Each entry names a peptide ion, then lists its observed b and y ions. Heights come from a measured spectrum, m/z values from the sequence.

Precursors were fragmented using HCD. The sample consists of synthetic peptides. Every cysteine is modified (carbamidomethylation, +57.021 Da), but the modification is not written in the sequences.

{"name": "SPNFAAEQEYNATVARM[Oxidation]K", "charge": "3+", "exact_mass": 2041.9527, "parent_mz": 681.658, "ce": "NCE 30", "ions": [[147.1128, 4, "y1"], [185.0921, 35, "b2"], [294.1482, 4, "y2"], [299.1350, 21, "b3"], [310.6811, 2, "y5^2"], [361.2049, 8, "y6^2"], [396.7234, 9, "y7^2"], [446.2034, 25, "b4"], [450.2493, 10, "y3"], [453.7449, 9, "y8^2"], [517.2405, 20, "b5"], [521.2864, 35, "y4"], [535.2766, 14, "y9^2"], [588.2776, 15, "b6"], [599.7979, 9, "y10^2"], [620.3549, 30, "y5"], [663.8271, 23, "y11^2"], [717.3203, 16, "b7"], [721.4025, 52, "y6"], [763.8670, 76, "y13^2"], [792.4396, 35, "y7"], [799.3856, 100, "y14^2"], [845.3788, 14, "b8"], [872.9198, 53, "y15^2"], [906.4825, 41, "y8"], [929.9412, 43, "y16^2"], [974.4214, 22, "b9"], [1069.5459, 25, "y9"], [1137.4847, 3, "b10"], [1198.5885, 14, "y10"], [1326.6471, 7, "y11"], [1455.6897, 4, "y12"], [1526.7268, 2, "y13"], [1597.7639, 1, "y14"]]}

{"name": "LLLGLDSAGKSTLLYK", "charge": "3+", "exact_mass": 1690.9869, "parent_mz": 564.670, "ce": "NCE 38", "ions": [[147.1128, 83, "y1"], [227.1754, 100, "b2"], [310.1761, 82, "y2"], [423.2602, 24, "y3"], [455.2738, 6, "y8^2"], [490.7924, 10, "y9^2"], [534.3084, 21, "y10^2"], [536.3442, 14, "y4"], [591.8219, 29, "y11^2"], [637.3920, 9, "y5"], [648.3639, 10, "y12^2"], [676.8746, 48, "y13^2"], [724.4240, 33, "y6"], [733.4167, 34, "y14^2"], [852.5189, 12, "y7"], [909.5404, 43, "y8"], [980.5775, 22, "y9"], [1067.6095, 24, "y10"], [1156.6572, 8, "b12"], [1182.6365, 22, "y11"], [1352.7421, 7, "y13"]]}

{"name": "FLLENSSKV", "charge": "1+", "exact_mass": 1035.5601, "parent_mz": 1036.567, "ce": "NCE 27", "ions": [[246.1812, 10, "y2"], [261.1598, 27, "b2"], [333.2133, 7, "y3"], [374.2438, 15, "b3"], [420.2453, 32, "y4"], [503.2864, 25, "b4"], [534.2882, 100, "y5"], [617.3293, 28, "b5"], [663.3308, 59, "y6"], [704.3614, 48, "b6"], [776.4149, 69, "y7"], [791.3934, 35, "b7"], [889.4989, 8, "y8"], [919.4883, 97, "b8"]]}

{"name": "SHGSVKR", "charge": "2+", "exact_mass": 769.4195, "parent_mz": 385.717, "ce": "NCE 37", "ions": [[175.1190, 56, "y1"], [225.0982, 54, "b2"], [273.6715, 1, "y5^2"], [282.1197, 6, "b3"], [303.2139, 4, "y2"], [342.2010, 21, "y6^2"], [369.1517, 2, "b4"], [402.2823, 3, "y3"], [489.3144, 12, "y4"], [546.3358, 100, "y5"], [683.3947, 1, "y6"]]}